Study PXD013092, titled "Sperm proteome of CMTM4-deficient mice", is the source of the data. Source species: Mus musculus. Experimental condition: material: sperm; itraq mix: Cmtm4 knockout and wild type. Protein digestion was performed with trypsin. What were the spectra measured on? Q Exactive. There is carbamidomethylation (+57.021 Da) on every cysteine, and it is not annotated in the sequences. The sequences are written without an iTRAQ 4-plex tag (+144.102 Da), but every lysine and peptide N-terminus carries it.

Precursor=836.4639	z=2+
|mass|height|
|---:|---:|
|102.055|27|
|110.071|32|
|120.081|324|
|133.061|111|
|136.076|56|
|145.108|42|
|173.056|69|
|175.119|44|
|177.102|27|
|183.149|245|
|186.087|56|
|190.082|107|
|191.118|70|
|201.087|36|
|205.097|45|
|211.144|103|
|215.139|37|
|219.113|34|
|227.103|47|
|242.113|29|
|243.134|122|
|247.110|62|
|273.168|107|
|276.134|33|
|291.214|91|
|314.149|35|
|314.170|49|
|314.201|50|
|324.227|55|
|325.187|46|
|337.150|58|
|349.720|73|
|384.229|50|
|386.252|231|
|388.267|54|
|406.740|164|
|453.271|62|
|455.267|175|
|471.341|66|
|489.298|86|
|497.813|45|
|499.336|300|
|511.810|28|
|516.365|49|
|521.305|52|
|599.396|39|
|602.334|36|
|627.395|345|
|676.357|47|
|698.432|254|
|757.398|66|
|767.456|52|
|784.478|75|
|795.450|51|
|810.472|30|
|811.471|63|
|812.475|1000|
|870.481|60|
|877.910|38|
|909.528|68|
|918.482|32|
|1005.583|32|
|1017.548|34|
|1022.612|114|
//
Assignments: y1 +N (133.061), y2 +G (190.082), y3 +F (337.150), b1 +Q (273.168), b2 +L (386.252), b3 +L (499.336), b4 +Q (627.395), b5 +A (698.432), b6 +N (812.475), b7 +P (909.528), b8 +I (1022.612), y2-NH3 (173.056), b6-NH3 (795.450), b8-NH3 (1005.583), a3 (471.341), a4 (599.396), a6 (784.478), FG-CO internal (177.102), PI-CO internal (183.149), AN internal (186.087), AF-CO internal (191.118), EA internal (201.087), FG internal (205.097), PI internal (211.144), LE-CO internal (215.139), AF internal (219.113), LE internal (243.134), AFG internal (276.134), LEA internal (314.170), PIL internal (324.227), NPI internal (325.187), PILE internal (453.271), imm. E (102.055), imm. F (120.081), intact tag (145.108)
Match: QLLQANPILEAFGN
Probability: 0.95
Other possibilities: QIIQANPLLEAFGN, probability 0.05
Modified residues: only the fixed ones; Theoretical neutral mass: 1670.9114 Da; Mass error: +1.1 ppm; Explained intensity: 73%; Backbone bonds with an ion: 11 of 13; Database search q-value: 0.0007; Cleavage: one end was not made by the enzyme; Order taken from the database: L9-A11